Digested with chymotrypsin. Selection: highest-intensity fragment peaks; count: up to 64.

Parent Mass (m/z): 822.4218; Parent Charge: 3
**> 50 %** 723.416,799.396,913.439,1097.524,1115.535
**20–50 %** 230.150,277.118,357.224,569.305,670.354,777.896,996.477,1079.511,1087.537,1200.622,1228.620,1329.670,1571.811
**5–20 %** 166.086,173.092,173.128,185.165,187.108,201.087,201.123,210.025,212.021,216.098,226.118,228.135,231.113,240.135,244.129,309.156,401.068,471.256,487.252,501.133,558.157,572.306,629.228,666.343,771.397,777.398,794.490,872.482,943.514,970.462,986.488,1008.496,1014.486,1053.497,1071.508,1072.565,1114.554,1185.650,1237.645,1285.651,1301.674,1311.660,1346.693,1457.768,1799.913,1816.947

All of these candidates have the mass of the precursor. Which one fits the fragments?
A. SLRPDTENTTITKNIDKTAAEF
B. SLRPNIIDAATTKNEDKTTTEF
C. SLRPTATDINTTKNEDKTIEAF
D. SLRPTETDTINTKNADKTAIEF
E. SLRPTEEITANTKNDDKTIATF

A (SLRPDTENTTITKNIDKTAAEF). The b and y ions that match come to 17 for A, 4 for B, 3 for C, 10 for D and 3 for E.

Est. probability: 0.99
Fragment assignments: 166.086 y1, 173.092 int. TA, 173.128 a2, 201.087 int. AE, 201.123 b2, 216.098 int. NT, 228.135 int. NI, 230.150 int. TK, 244.129 int. DK, 277.118 y2-H2O, 357.224 b3, 471.256 int. KNID, 569.305 b5, 666.343 y6, 670.354 b6, 771.397 a7, 777.398 b14-H2O++, 777.896 b14-NH3++, 799.396 b7, 913.439 b8, 986.488 a9, 996.477 b9-H2O, 1008.496 y9, 1014.486 b9, 1087.537 a10, 1097.524 b10-H2O, 1115.535 b10, 1200.622 a11, 1228.620 b11, 1237.645 y11, 1301.674 a12, 1311.660 b12-H2O, 1329.670 b12, 1457.768 b13, 1571.811 b14, 1799.913 b16